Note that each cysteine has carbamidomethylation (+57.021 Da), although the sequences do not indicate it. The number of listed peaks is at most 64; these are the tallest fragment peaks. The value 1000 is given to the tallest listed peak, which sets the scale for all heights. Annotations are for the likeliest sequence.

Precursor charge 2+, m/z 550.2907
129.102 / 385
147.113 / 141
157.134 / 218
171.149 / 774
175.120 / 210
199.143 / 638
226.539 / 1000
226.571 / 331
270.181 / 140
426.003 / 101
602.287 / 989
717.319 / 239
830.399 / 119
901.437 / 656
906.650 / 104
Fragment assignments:
m/z 175.120: y1
m/z 602.287: y5
m/z 717.319: y6
m/z 830.399: y7
m/z 901.437: y8
m/z 199.143: b2
m/z 270.181: b3
m/z 171.149: a2
Proposed sequence: VVAIDPNESR
ID confidence: almost certain, 99%
Runners-up: n/a
Mass error: -0.1 ppm
Matched intensity: 62%
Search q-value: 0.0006
Residues whose order the peaks leave open: P6-S9

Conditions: Biological source: Fomitopsis pinicola. Proteolysis: trypsin. MS/MS acquired on Orbitrap Exploris 480.